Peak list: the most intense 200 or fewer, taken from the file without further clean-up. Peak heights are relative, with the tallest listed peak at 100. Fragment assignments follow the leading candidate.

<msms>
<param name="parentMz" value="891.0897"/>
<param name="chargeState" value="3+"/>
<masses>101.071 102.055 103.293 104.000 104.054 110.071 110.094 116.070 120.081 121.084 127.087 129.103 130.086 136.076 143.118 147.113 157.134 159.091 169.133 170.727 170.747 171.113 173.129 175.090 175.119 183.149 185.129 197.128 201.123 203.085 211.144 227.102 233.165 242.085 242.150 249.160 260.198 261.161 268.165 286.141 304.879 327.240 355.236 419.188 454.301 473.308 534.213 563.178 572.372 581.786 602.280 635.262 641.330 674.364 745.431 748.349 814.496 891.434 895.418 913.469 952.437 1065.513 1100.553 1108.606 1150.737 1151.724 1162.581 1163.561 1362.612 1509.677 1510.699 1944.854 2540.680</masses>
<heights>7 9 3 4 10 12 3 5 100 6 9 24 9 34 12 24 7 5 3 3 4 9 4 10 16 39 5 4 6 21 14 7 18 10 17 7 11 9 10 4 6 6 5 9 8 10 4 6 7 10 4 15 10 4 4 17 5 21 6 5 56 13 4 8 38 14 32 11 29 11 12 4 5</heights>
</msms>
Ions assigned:
- y1, 175.119
- y3, 419.188
- y4, 534.213
- y5, 635.262
- y6, 748.349
- y7, 895.418
- y8, 952.437
- y9, 1065.513
- y10, 1162.581
- y10++, 581.786
- b2, 261.161
- b5, 674.364
- b11, 1362.612
- b12, 1509.677
- b9-H2O, 1100.553
- a2, 233.165
- internal-IG-CO, 143.118
- internal-IG, 171.113
- internal-PI-CO, 183.149
- internal-PI, 211.144
- internal-PIG, 268.165
- imm. E, 102.055
- imm. H, 110.071
- imm. F, 120.081
- imm. Y, 136.076
- imm. F isotope, 121.084
Candidate: IFIYHIDDTEDFPIGFLTDEDR - 0.99
Calculated monoisotopic mass: 2670.2490 Da
Precursor error: -0.6 ppm
Backbone bonds with an ion: 12 of 21
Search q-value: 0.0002
Observed mass: 2670.247 Da
Order not shown by the fragments: I1-F2, I3-H5, I6-D11, E20-D21

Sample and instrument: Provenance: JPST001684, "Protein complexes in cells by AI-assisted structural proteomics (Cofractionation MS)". The sample material stems from Bacillus subtilis subsp. subtilis str. 168. The protease here was trypsin. Measurements were performed with Q Exactive as the instrument.